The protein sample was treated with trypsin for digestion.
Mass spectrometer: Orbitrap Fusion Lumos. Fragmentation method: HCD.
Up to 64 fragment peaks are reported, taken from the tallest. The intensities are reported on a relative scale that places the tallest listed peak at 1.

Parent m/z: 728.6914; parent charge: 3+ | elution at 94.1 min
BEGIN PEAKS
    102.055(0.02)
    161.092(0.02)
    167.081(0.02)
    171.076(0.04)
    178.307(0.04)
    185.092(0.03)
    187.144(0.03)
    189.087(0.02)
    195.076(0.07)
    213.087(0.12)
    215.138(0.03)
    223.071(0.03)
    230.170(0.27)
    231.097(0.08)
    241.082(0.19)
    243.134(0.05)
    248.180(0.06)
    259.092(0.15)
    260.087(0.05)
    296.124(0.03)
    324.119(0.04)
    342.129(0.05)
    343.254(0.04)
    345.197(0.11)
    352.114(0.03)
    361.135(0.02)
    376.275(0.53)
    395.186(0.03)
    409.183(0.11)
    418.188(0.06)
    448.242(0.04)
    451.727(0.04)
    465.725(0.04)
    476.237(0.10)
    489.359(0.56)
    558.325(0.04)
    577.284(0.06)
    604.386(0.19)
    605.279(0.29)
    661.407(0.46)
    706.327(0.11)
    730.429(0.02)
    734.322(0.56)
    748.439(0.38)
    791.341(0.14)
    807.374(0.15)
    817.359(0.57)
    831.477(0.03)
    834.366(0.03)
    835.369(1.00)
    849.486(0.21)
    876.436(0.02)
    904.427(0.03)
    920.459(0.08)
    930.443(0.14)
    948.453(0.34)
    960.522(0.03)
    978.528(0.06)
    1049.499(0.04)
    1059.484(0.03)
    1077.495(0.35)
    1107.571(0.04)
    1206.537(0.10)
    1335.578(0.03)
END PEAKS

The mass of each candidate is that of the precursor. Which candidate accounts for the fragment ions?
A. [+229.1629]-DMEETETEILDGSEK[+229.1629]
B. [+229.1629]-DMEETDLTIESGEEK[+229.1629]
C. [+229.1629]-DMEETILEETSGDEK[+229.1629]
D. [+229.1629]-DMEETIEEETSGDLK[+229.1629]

Answer D: [+229.1629]-DMEETIEEETSGDLK[+229.1629]. Totals of matched b and y ions: 6 for A, 6 for B, 7 for C and 17 for D.

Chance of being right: 99%
Ion assignments: 835.369 (b5) | 817.359 (b5-H2O) | 734.322 (b4) | 489.359 (y2) | 376.275 (y1) | 661.407 (y4) | 748.439 (y5) | 1077.495 (b7) | 948.453 (b6) | 605.279 (b3) | 230.170 (tag ion) | 849.486 (y6) | 241.082 (EE-H2O internal) | 604.386 (y3) | 807.374 (a5) | 259.092 (EE internal) | 930.443 (b6-H2O) | 213.087 (ET-H2O internal) | 706.327 (a4) | 345.197 (b1) | 1206.537 (b8) | 476.237 (b2) | 231.097 (ET internal) | 920.459 (a6) | 577.284 (a3) | 978.528 (y7) | 243.134 (IE internal) | 260.087 (SGD internal) | 448.242 (a2) | 171.076 (TS-H2O internal) | 1049.499 (a7) | 1107.571 (y8) | 1335.578 (b9) | 960.522 (y7-H2O) | 215.138 (TI internal) | 187.144 (TI-CO internal) | 831.477 (y6-H2O) | 1059.484 (b7-H2O) | 361.135 (TSGD internal) | 730.429 (y5-H2O) | 189.087 (TS internal) | 102.055 (imm. E) | 161.092 (TS-CO internal)